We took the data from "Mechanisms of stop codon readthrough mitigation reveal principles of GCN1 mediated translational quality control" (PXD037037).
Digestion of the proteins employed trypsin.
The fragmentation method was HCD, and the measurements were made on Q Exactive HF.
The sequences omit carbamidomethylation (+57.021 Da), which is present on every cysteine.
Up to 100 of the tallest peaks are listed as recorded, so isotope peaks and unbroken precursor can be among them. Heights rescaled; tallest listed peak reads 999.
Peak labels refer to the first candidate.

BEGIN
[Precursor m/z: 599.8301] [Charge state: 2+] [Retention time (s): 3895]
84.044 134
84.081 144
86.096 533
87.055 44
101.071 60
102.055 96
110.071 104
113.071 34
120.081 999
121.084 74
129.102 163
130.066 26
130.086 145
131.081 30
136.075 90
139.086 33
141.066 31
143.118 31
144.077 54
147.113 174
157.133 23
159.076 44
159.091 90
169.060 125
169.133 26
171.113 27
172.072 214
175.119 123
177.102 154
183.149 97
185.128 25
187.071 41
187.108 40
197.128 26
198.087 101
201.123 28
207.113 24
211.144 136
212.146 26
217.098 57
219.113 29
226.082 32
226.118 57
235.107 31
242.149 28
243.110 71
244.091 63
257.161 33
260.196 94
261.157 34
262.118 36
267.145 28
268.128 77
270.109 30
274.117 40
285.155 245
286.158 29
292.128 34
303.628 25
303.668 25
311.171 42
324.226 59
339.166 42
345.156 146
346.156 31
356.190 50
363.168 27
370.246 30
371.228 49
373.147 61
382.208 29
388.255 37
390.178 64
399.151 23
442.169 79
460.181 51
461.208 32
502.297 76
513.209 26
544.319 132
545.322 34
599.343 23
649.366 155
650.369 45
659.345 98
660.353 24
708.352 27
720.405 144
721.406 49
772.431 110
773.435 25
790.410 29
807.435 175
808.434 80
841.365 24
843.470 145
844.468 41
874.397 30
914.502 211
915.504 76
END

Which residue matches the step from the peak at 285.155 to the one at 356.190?
Subtraction gives 71.035, which matches the residue mass of alanine (A) (71.037).

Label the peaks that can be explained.
y1 = 175.12, y5 = 544.32, y6 = 659.35, y7 = 772.43, y8 = 843.47, y9 = 914.50, b2 = 172.07, b3 = 285.16, b4 = 356.19, b3-H2O = 267.15, b3-NH3 = 268.13, b4-NH3 = 339.17, a1 = 87.06, a2 = 144.08, a3 = 257.16, GLA internal = 242.15, imm L/I = 86.10, b3 iso1 = 286.16, y5 iso1 = 545.32, y6 iso1 = 660.35, y7 iso1 = 773.44, y8 iso1 = 844.47, y9 iso1 = 915.50

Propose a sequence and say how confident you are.
NGLAALDANIAR (prob. 99%)
Looks chimeric with: EGGFSAFNQLK [z=2] - y1 = 147.11, b2 = 187.07, b3 = 244.09, y2 = 260.20, y3 = 388.26, y4 = 502.30, y5 = 649.37, y6 = 720.41, y7 = 807.44